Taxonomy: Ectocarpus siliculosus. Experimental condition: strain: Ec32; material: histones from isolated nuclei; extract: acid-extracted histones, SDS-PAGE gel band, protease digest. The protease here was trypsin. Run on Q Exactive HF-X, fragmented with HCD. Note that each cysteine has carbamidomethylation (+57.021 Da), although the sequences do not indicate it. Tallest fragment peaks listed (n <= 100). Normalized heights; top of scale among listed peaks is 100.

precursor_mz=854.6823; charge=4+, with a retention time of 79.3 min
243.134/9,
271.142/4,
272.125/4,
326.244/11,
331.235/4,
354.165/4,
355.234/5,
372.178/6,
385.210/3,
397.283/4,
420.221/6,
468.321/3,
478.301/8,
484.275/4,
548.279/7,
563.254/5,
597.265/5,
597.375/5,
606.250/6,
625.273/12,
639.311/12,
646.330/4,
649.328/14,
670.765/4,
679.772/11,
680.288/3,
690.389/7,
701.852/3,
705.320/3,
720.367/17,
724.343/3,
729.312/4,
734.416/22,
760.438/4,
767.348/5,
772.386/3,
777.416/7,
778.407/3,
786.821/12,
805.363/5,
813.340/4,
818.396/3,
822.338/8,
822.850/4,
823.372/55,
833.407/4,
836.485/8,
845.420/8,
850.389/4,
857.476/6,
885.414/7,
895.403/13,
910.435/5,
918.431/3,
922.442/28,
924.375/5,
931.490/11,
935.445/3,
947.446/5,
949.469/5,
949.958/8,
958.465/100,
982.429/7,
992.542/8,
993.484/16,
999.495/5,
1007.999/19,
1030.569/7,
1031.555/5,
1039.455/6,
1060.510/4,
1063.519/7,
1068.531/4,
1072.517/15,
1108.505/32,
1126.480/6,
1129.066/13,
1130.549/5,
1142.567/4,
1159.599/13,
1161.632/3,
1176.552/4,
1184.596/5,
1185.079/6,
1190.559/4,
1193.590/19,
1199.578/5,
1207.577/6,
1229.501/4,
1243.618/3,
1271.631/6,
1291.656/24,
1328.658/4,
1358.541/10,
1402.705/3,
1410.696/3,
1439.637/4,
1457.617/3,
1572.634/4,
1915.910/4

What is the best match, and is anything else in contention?
VLIAAEYNGVELEVPEFNHPSDSKSPDFLAK
Assignment confidence: 99%

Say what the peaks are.
243.134,EL internal
271.142,NGV internal
272.125,AAE internal
326.244,b3
331.235,y3
354.165,ELE-H2O internal
372.178,ELE internal
385.210,IAAE internal
397.283,b4
468.321,b5
478.301,y4
625.273,PEFNH internal
639.311,y17+++
646.330,y12++
690.389,y6
760.438,b7
777.416,y7
845.420,y15++
931.490,b9
949.469,y17-H2O++
949.958,y17-NH3++
958.465,y17++
992.542,y9
999.495,y18-NH3++
1007.999,y18++
1030.569,b10
1063.519,y19-H2O++
1068.531,y29+++
1072.517,y19++
1129.066,y20++
1142.567,b11-NH3
1159.599,b11
1184.596,y21-H2O++
1185.079,y21-NH3++
1193.590,y21++
1271.631,y23++
1291.656,y12
1328.658,y24++
1410.696,y13-H2O
1915.910,y17

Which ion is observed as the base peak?
You are looking at y17++ at m/z 958.465, which corresponds to the last 17 residues (PEFNHPSDSKSPDFLAK), charge 2+.

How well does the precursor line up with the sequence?
With a calculated m/z of 854.6819, the error comes to +0.5 ppm.